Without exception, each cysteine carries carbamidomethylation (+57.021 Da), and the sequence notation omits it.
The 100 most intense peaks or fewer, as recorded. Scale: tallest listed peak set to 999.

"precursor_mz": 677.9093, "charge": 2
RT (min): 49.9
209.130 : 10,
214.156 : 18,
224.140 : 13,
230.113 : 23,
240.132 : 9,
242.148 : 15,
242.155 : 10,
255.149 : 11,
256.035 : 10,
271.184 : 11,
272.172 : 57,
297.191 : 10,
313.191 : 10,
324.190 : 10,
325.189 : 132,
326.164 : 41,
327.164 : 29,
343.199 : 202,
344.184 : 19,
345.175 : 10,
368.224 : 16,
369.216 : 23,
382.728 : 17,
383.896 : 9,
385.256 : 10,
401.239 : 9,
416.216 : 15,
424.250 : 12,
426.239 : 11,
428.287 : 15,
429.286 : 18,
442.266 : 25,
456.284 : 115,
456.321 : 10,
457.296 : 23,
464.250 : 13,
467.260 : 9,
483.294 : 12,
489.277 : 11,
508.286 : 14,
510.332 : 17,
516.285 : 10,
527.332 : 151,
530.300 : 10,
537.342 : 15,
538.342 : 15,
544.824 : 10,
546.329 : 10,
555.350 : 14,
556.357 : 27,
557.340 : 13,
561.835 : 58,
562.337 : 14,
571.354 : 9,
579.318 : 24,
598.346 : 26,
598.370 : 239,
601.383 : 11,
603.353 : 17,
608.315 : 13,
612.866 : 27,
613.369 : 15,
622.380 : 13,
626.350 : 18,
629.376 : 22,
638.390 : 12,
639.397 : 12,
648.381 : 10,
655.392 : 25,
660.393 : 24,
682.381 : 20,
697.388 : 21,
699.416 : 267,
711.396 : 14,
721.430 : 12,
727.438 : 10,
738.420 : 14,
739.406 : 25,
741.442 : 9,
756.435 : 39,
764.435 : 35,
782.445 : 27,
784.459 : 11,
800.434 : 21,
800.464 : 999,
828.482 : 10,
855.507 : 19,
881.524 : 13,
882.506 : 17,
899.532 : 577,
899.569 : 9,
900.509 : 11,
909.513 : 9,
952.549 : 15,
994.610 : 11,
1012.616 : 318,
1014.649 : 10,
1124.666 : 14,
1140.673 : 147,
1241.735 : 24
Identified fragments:
272.172 → y(2)
385.256 → y(3)
527.332 → y(5)
598.370 → y(6)
699.416 → y(7)
800.464 → y(8)
1012.616 → y(10)
1140.673 → y(11)
1241.735 → y(12)
343.199 → b(3)
456.284 → b(4)
555.350 → b(5)
828.482 → b(8)
899.532 → b(9)
255.149 → y(2)-NH3
368.224 → y(3)-NH3
682.381 → y(7)-NH3
782.445 → y(8)-H2O
994.610 → y(10)-H2O
561.835 → y(11)-H2O^2
325.189 → b(3)-H2O
537.342 → b(5)-H2O
638.390 → b(6)-H2O
881.524 → b(9)-H2O
882.506 → b(9)-NH3
952.549 → b(10)-H2O
428.287 → a(4)
230.113 → TQ internal
345.175 → TTAA internal
442.266 → TQLV internal
562.337 → y(11)-H2O^2 13C
Proposed sequence: ITQLVTTAAAIPR (secure, 99%)
Formula: C60H107N17O18
Theoretical neutral mass: 1353.7980 Da
Mass error: +4.5 ppm
Explained intensity: 77%
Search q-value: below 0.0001
Neutral mass: 1353.804 Da
Order not fixed by the main ion series: P12-R13

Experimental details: The sample material stems from Adineta vaga. Conditions of this sample: material: whole animal soluble protein extract. Protease for the digest: trypsin. The experiment used timsTOF Pro as its mass spectrometer.